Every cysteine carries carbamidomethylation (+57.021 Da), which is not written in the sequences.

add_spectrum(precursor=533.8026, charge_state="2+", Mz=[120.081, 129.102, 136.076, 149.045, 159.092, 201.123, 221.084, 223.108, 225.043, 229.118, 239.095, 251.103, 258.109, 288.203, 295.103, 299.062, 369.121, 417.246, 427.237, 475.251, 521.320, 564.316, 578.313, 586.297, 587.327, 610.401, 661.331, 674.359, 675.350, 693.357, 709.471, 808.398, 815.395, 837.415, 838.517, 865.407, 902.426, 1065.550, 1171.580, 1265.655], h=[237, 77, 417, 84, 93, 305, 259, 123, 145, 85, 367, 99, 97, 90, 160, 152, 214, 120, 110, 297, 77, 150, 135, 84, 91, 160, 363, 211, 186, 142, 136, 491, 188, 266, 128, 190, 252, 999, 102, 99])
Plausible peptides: {"NNEVSLAALK[Label:13C(6)15N(2)]": "low"}
Measured neutral mass: 1065.591 Da
Peak labels: 610.40 = y6; 709.47 = y7; 838.52 = y8

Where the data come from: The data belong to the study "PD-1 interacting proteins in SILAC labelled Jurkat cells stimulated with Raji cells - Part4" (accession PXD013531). Sample origin: Homo sapiens. The sample: strain: Jurkat T cells with heavy-labelled Raji B cells; material: PD-1-OST affinity-purified complexes from cell lysate; extract: Strep-Tactin affinity purification. Protease for the digest: trypsin. Recorded on Orbitrap Fusion Lumos. These are deconvoluted peaks, so an ion of higher charge, the precursor included, can appear at its 1+ m/z.